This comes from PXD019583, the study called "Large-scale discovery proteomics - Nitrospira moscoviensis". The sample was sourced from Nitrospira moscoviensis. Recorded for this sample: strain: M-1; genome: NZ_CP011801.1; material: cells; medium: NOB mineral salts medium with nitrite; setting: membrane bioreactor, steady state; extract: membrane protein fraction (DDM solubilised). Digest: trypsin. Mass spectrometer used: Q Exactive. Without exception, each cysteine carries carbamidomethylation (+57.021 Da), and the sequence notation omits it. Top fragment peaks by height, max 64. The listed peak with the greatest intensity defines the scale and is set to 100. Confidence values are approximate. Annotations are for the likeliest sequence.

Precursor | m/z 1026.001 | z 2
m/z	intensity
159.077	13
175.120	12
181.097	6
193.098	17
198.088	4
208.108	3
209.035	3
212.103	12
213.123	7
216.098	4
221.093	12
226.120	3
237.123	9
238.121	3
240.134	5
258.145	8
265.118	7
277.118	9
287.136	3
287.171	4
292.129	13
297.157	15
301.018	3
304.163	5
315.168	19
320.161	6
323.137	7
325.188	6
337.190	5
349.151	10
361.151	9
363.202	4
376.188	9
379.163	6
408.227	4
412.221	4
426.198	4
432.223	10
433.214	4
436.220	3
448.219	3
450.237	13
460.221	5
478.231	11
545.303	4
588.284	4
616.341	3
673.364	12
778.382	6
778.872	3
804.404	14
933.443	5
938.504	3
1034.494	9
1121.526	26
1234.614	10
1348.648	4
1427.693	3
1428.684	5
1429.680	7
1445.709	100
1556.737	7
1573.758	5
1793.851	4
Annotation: b(2) 159.08, y(1) 175.12, internal GY-CO 193.10, internal PN 212.10, internal GY 221.09, internal QP 226.12, b(3)-H2O 240.13, b(3) 258.15, y(2)-NH3 287.14, a(4) 287.17, internal YQ 292.13, b(4)-H2O 297.16, y(2) 304.16, b(4) 315.17, internal VGY 320.16, internal PNL 325.19, internal GYQ 349.15, internal PNLS 412.22, y(3) 432.22, internal VGYQ 448.22, a(5) 450.24, b(5)-H2O 460.22, b(5) 478.23, y(4) 545.30, b(6)-H2O 588.28, y(5) 616.34, y(6) 673.36, y(14)-H2O 2+ 778.38, y(14)-NH3 2+ 778.87, y(7) 804.40, y(8) 933.44, y(9) 1034.49, y(10) 1121.53, y(11) 1234.61, y(12) 1348.65, y(13)-H2O 1427.69, y(13)-NH3 1428.68, y(13)-NH3 iso1 1429.68, y(13) 1445.71, y(14)-NH3 1556.74, y(14) 1573.76, y(16) 1793.85
Putative peptide: SAVGYQPNLSTEMGALQER (confidence 99%)
PTMs: none
Calculated mass: 2049.9790 Da
Backbone bonds with an ion: 17 of 18
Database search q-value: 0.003
Protein: ATP synthase subunit beta (atpD, A0A0K2G7Z8)
Residues: 280-298
Peptide ends: one end was not made by the enzyme
Residues whose order the peaks leave open: S1-A2